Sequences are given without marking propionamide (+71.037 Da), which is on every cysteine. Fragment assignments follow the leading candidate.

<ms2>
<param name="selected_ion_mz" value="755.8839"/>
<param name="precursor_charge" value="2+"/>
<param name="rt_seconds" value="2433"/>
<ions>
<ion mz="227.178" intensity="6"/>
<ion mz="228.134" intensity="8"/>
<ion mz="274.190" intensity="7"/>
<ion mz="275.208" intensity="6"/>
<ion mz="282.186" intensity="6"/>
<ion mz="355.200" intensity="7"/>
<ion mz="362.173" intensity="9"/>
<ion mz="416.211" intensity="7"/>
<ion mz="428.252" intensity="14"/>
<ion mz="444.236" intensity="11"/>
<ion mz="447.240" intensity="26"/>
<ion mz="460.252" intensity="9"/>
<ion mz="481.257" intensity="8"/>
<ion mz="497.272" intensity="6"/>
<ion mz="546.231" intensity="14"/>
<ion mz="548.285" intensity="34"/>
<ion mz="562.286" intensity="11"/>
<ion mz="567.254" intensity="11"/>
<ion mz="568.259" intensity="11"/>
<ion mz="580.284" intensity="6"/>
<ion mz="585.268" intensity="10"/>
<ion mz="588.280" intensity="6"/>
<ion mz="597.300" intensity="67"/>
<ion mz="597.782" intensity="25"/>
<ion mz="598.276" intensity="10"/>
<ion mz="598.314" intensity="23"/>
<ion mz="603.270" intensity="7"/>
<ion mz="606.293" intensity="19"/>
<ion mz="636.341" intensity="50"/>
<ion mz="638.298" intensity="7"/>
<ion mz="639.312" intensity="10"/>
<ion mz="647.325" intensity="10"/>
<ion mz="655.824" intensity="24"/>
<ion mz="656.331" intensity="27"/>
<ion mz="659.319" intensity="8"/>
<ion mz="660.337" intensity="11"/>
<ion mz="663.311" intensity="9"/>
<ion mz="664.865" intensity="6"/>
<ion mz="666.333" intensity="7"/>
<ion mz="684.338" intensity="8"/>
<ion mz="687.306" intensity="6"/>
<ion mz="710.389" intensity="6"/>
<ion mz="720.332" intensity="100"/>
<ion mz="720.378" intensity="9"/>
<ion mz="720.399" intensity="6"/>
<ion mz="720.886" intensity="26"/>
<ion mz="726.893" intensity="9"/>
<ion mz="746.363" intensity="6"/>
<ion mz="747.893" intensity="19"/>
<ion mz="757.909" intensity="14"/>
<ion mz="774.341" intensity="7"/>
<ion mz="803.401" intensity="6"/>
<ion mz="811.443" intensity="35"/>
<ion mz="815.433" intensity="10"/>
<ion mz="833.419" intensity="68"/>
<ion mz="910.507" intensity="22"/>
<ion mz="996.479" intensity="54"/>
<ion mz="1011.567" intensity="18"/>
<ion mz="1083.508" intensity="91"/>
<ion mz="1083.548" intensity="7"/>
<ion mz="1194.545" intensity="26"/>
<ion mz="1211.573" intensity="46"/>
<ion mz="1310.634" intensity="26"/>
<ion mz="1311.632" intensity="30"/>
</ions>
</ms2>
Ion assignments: {"y3 +HYK": 447.240, "y4 +T": 548.285, "y5 +D": 663.311, "y6 +G": 720.332, "y7 +L": 833.419, "y8 +Y": 996.479, "y9 +S": 1083.508, "y10 +Q": 1211.573, "y10(2+)": 606.293, "y11 +V": 1310.634, "y11(2+)": 655.824, "b4": 428.252, "y10-NH3": 1194.545, "y10-NH3(2+)": 597.782, "b3-H2O": 282.186, "b5-H2O": 497.272, "b6-H2O": 660.337, "internal VQ": 228.134, "y11(2+) 13C": 656.331, "y11 13C": 1311.632}
Peptide call: TVVQSYLGDTHYK
Confidence in the match: confident, 99%
Mass error: +4.6 ppm | Share of listed intensity explained: 54% | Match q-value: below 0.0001 | Species: Homo sapiens | Precursor neutral mass: 1509.753 Da | Termini: one end was not made by the enzyme | Order not fixed by the main ion series: T1-V2, H11-K13

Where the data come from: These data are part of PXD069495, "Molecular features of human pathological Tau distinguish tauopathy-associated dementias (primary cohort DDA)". Sample organism: Homo sapiens. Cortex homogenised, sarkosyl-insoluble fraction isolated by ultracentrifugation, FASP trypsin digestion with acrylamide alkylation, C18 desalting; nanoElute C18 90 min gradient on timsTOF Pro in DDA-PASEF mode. The sample: material: cerebral cortex; clinical group: Alzheimer disease; extract: sarkosyl-insoluble fraction. The digestion used trypsin. Note that the instrument was timsTOF Pro.